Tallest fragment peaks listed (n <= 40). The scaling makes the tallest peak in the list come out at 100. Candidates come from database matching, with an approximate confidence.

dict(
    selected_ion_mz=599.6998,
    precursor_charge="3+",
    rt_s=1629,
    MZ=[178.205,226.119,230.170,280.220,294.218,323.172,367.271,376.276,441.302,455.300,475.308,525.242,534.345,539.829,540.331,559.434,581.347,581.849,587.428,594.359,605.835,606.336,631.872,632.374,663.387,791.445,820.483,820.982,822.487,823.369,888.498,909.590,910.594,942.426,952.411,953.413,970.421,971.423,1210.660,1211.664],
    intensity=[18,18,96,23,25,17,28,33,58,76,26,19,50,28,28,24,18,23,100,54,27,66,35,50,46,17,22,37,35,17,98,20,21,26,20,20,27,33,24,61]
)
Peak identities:
- 226.12: PQ internal
- 230.17: cleaved tag
- 294.22: b1++
- 323.17: PPQ internal
- 376.28: y1
- 455.30: b4++
- 534.35: y3
- 559.43: a1
- 587.43: b1
- 605.84: y9++
- 632.37: b7++
- 663.39: y4
- 791.45: y5
- 888.50: y6
- 909.59: b4
- 910.59: b4 isotope
- 1210.66: y9
Peptide call: [+229.1629]-K[+229.1629]PPQPQEGTK[+229.1629] (prob. 0.99)
Chemical formula: C72[13C]12H140N17[15N]3O22 | Mass error: +0.6 ppm | Matched intensity: 51% | Cleavages seen: 6 of 9 | Taxon: Mus musculus | Order not shown by the fragments: P2-Q4, G8-T9

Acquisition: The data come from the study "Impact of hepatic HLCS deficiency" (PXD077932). Sample origin: Mus musculus. Recorded for this sample: run type: fraction series; material: liver; genotype: Hlcs floxed; time: 24 h fasted; tmt mix: eGFP-injected control and iCre-injected Hlcs liver knockout; fraction: 8. The peptides result from digestion with trypsin. Acquisition: HCD on Orbitrap Fusion Lumos.